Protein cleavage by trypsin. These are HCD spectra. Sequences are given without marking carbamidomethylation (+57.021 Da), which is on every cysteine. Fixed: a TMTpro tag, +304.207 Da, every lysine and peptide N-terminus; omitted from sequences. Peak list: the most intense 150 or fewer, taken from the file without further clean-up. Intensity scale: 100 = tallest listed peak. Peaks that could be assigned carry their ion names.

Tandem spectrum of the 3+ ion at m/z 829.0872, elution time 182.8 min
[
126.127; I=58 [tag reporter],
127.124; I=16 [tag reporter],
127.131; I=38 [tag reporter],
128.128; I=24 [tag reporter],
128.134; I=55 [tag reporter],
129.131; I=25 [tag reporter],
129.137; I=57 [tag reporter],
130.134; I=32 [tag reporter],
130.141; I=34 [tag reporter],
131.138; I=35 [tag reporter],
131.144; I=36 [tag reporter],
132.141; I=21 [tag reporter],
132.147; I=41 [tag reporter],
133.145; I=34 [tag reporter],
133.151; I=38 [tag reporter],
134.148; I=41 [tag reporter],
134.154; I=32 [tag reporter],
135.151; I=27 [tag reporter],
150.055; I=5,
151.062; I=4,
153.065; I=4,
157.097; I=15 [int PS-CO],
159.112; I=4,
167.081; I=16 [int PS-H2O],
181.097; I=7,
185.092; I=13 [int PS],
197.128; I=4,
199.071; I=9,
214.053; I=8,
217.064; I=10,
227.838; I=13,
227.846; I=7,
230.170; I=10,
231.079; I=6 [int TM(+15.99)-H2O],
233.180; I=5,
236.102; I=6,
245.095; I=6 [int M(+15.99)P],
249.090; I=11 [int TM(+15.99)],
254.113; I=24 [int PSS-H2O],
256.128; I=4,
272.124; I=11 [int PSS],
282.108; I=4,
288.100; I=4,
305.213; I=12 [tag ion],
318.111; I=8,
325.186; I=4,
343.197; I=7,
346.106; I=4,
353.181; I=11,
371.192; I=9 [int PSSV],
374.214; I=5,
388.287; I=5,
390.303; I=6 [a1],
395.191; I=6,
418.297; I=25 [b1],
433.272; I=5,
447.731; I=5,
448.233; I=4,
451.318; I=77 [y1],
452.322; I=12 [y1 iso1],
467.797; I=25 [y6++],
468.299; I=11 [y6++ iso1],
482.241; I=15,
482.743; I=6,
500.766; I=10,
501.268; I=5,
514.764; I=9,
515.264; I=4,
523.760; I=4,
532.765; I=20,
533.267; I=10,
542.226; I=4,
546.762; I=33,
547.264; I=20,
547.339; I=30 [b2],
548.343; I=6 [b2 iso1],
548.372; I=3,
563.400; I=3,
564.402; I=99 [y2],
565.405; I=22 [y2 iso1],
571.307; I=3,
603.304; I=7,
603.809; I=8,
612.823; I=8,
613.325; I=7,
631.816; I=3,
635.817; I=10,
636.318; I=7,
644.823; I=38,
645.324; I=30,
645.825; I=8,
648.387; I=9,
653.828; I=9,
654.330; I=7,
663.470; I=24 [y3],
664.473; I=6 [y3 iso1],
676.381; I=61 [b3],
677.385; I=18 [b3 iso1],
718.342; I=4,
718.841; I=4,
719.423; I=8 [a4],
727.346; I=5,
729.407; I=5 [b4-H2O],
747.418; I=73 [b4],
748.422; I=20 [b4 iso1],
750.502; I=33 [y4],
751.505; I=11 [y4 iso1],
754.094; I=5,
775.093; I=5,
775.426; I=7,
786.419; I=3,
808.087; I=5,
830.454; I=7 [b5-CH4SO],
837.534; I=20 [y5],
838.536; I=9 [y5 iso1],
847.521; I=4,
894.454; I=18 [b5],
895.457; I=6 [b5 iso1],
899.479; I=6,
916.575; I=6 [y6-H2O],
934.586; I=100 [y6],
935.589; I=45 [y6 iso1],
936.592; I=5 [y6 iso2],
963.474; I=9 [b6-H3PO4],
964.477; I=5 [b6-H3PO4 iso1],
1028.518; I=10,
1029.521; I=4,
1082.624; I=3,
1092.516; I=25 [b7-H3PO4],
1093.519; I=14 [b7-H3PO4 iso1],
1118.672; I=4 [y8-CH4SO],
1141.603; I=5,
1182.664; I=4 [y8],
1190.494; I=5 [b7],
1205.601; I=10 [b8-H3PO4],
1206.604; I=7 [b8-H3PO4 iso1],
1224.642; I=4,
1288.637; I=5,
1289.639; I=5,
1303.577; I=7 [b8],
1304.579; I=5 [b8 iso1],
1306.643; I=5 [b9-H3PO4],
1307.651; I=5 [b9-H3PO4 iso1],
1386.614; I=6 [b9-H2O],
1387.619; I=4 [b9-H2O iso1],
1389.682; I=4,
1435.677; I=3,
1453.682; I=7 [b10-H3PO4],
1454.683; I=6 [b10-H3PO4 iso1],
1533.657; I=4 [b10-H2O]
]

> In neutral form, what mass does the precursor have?
With 1.00728 as the proton mass, (m/z − 1.00728) × 3 = 2484.240 Da.

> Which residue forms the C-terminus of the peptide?
It is lysine (K).

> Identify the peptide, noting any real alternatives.
LEEAM(+15.99)S(+79.97)ELTM(+15.99)PSSVLK
Confidence in the match: almost certain

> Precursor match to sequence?
Referenced to the computed m/z of 829.0869, the error is +0.3 ppm.

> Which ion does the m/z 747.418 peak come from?
For m/z 747.418, the assignment is b4: the first 4 residues (LEEA), charge 1+.

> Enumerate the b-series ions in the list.
b1, b2, b3, b4, b5, b7 and b8.